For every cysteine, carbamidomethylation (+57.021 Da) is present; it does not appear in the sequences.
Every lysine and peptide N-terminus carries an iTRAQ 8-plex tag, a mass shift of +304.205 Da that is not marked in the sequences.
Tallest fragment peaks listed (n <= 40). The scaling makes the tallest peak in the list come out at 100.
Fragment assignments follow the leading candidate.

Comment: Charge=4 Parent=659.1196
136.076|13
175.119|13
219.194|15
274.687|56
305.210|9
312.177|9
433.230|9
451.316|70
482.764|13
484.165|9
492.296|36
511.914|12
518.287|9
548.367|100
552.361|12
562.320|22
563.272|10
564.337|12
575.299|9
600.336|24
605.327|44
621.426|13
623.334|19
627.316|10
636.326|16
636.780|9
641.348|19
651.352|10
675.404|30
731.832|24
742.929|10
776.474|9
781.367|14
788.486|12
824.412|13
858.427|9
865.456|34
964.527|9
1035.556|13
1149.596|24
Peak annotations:
451.316 → y_1 +K
548.367 → y_2 +P
274.687 → y_2 2+
776.474 → y_4 +DL
742.929 → y_10 2+
518.287 → y_16 4+
651.352 → b_4
865.456 → b_6 +VD
964.527 → b_7 +V
1035.556 → b_8 +A
1149.596 → b_9 +N
305.210 → tag ion
Leading candidate: STASVDVANPLLQQEDLPK
Reliability: 99%
Elemental formula: C101[13C]14H193N29[15N]2O38 | Calculated mass: 2632.4533 Da | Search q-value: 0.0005 | Neutral mass: 2632.449 Da

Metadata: Taxonomy: Phaeodactylum tricornutum. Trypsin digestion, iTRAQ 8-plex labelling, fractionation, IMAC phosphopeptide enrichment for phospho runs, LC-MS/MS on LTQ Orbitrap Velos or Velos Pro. Sample details: material: cells. Protein digestion was performed with trypsin. The spectra were recorded on LTQ Orbitrap Velos.